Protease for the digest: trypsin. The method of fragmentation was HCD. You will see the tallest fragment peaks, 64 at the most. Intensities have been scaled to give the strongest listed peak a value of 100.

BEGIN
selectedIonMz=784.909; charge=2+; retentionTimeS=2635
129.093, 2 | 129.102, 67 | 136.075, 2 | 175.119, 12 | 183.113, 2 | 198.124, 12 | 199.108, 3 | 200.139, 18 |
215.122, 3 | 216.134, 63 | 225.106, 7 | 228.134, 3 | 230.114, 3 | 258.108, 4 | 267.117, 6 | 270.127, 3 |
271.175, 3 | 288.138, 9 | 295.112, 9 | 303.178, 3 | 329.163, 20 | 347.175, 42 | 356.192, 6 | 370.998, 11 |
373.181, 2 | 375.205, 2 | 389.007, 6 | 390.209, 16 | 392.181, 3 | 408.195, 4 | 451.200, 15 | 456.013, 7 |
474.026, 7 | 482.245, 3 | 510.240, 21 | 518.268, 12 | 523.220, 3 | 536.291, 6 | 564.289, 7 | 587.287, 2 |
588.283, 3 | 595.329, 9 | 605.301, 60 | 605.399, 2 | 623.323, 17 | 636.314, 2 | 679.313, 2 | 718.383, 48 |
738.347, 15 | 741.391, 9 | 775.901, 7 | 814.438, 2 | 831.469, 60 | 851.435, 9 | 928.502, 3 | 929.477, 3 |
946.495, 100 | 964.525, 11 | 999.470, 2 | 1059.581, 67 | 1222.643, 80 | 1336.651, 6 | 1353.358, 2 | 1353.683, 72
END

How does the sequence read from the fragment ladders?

Precursor record: m/z 784.909 | charge 2+ | neutral mass 1567.803 Da.

Starting from water plus a proton (19.018), the y series reads from the C-terminus:
y1 175.119: +156.101 = R
y2 303.178: +128.059 = Q
y3 390.209: +87.031 = S
y4 518.268: +128.059 = Q
y5 605.301: +87.033 = S
y6 718.383: +113.082 = L/I
y7 831.469: +113.086 = L/I
y8 946.495: +115.026 = D
y9 1059.581: +113.086 = L/I
y10 1222.643: +163.062 = Y
y11 1353.683: +131.040 = M
Final y -> MH+: 215.13 = possibly K + S (order not shown)

Here is the b series, read from the N-terminus and starting from a proton (1.007):
b2 216.134: +215.127 = possibly K + S (order not shown)
b3 347.175: +131.041 = M
b4 510.240: +163.065 = Y
b5 623.323: +113.083 = L/I
b6 738.347: +115.024 = D
b7 851.435: +113.088 = L/I
b8 964.525: +113.090 = L/I

From these steps alone: [215.127 Da]MYLDLLSQSQR. Leu and Ile weigh the same, so both are written L.

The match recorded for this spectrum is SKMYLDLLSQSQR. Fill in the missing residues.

215.127 = SK (calculated 215.127)
The peptide's calculated mass is 1567.803 Da.

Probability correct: 0.99
Peak labels: 946.495 is y8, 1222.643 is y10, 1353.683 is y11, 1059.581 is y9, 216.134 is b2, 605.301 is y5, 831.469 is y7, 718.383 is y6, 347.175 is b3, 510.240 is b4, 329.163 is b3-H2O, 623.323 is b5, 390.209 is y3, 738.347 is b6, 518.268 is y4, 175.119 is y1, 198.124 is b2-H2O, 964.525 is b8, 295.112 is internal-MY, 741.391 is y12(2+), 595.329 is a5, 851.435 is b7, 775.901 is precursor-H2O(2+), 267.117 is internal-MY-CO, 536.291 is internal-KMYL, 1336.651 is y11-NH3, 408.195 is internal-MYL, 303.178 is y2, 523.220 is internal-MYLD, 482.245 is a4, 929.477 is y8-NH3, 199.108 is b2-NH3, 392.181 is internal-YLD, 136.075 is immonium Y, 373.181 is y3-NH3, 814.438 is y7-NH3, 587.287 is y5-H2O